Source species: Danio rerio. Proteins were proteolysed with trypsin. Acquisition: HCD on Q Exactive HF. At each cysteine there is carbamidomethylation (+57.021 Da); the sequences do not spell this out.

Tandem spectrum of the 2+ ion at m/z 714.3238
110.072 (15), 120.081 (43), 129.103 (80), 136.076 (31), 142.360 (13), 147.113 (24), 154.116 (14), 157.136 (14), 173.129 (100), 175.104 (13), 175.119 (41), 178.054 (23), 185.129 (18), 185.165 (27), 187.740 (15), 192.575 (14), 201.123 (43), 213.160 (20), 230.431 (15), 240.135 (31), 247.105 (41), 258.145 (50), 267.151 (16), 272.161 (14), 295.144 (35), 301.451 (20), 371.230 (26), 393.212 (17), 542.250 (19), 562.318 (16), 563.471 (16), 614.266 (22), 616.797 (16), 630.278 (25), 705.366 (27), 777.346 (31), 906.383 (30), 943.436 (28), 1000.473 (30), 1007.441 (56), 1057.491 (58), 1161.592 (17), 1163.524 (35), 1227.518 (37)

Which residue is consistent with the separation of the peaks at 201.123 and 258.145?
The two peaks differ by 57.022; this matches glycine (G), residue mass 57.021.

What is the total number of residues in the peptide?
The peptide has 12 residues.

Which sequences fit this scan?
TVGYTEFGNM[+15.9949]HR (confidence 99%)

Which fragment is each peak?
110.072 [immonium H], 120.081 [immonium F], 136.076 [immonium Y], 173.129 [a2], 175.119 [y1], 201.123 [b2], 240.135 [b3-18], 258.145 [b3], 614.266 [y10^2], 630.278 [y5], 777.346 [y6], 906.383 [y7], 943.436 [y8-64], 1007.441 [y8], 1163.524 [y10-64], 1227.518 [y10]

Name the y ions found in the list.
y1, y5, y6, y7, y8 and y10.

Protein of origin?
Mucin-5B (muc2.1, A0AC58IXE6), residues 183 to 194.

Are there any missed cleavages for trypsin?
None were missed.